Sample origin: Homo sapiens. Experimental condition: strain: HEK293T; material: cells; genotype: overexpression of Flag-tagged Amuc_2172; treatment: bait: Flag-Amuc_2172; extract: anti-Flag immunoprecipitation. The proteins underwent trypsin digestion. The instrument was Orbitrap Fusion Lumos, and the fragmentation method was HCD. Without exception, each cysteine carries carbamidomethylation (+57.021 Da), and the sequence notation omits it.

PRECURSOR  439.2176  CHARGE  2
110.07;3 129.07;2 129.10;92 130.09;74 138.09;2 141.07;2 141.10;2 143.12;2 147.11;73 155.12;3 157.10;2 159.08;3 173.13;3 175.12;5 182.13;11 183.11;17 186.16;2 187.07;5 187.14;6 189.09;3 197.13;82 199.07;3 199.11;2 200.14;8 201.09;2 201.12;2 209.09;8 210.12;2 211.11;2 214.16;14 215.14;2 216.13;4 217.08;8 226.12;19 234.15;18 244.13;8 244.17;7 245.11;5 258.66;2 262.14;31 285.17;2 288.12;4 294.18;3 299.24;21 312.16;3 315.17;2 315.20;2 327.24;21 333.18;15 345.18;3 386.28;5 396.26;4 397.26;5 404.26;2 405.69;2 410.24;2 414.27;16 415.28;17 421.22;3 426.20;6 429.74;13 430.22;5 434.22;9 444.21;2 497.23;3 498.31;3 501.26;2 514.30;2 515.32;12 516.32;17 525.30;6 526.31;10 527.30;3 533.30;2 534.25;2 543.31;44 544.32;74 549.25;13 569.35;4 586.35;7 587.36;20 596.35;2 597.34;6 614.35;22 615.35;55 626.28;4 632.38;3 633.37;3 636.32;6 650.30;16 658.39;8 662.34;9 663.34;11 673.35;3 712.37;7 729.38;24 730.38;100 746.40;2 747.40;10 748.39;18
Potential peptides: {"QVTDAESK": "very strong, 98%"}
Mods: none; Chemical formula: C35H60N10O16; Calculated mass: 876.4189 Da; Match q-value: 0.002; Residues whose order the peaks leave open: Q1-V2, A5-E6
Fragment ions: y1-H2O = 129.10; y1-NH3 = 130.09; y1 = 147.11; a2 = 200.14; b2-H2O = 210.12; b2-NH3 = 211.11; y2-H2O = 216.13; y2 = 234.15; b3-NH3 = 312.16; y3-H2O = 345.18; b4-H2O = 426.20; parent-H2O^2+ = 430.22; y4 = 434.22; b4 = 444.21; b5-H2O = 497.23; y5 = 549.25; b6-H2O = 626.28; y6 = 650.30